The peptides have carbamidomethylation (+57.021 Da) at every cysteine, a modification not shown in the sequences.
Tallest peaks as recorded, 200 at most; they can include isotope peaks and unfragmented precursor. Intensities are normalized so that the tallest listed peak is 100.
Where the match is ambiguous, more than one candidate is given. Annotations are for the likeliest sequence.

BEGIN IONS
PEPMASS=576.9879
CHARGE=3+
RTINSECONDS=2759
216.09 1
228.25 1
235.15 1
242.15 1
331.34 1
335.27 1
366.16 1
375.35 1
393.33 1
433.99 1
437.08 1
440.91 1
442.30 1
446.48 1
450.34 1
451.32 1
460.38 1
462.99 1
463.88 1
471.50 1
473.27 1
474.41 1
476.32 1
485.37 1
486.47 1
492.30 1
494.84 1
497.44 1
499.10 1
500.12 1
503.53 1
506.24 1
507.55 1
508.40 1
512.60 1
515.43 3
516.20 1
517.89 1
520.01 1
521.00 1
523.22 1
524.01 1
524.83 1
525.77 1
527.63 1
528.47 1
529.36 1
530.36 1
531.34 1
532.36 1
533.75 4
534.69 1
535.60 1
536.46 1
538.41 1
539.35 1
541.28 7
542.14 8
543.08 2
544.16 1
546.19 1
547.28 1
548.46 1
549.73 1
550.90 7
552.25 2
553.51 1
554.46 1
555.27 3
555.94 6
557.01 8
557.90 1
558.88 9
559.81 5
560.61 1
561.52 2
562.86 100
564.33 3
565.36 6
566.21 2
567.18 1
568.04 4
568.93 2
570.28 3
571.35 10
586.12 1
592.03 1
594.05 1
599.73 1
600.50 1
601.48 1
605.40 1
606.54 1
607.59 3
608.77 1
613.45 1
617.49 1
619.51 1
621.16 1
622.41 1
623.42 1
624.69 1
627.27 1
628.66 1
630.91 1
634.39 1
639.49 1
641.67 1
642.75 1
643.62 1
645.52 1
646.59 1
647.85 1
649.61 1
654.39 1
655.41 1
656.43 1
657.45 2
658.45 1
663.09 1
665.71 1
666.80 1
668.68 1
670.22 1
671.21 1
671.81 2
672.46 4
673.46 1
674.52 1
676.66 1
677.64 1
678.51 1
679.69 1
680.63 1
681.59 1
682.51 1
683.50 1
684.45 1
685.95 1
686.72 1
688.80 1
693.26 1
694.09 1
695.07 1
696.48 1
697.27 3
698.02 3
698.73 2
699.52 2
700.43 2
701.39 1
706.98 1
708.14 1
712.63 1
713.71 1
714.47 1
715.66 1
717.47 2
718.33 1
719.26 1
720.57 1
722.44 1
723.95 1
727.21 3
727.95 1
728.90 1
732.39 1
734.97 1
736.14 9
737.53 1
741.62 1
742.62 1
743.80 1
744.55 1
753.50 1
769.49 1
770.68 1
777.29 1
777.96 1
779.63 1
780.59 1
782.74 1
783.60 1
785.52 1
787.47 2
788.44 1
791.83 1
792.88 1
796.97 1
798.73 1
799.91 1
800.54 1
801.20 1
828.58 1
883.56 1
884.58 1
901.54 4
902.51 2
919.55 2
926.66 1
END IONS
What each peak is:
- y9++, 515.43
- y5-H2O, 541.28
- y10-H2O++, 562.86
- b5-NH3, 570.28
- p-H2O+++, 571.35
- y11++, 607.59
- y13++, 736.14
- y8, 901.54
- y8 isotope, 902.51
Proposed peptides:
  [Carbamyl]-SKQEALKNDLVEALK | 85%
Modifications: carbamylation on the N-terminus; Calculated monoisotopic mass: 1727.9418 Da; Precursor error: +0.1 ppm; Explained intensity: 40%; Bonds covered: 4 of 14; Residues the ladder does not order: S1-K2, Q3-E4, A5-L6, N8-K15

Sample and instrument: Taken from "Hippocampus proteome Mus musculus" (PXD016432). The sample was taken from Mus musculus. The protease used was trypsin. Mass spectrometer Orbitrap Fusion ETD, fragmentation CID. Fragment tolerance: 0.5 m/z.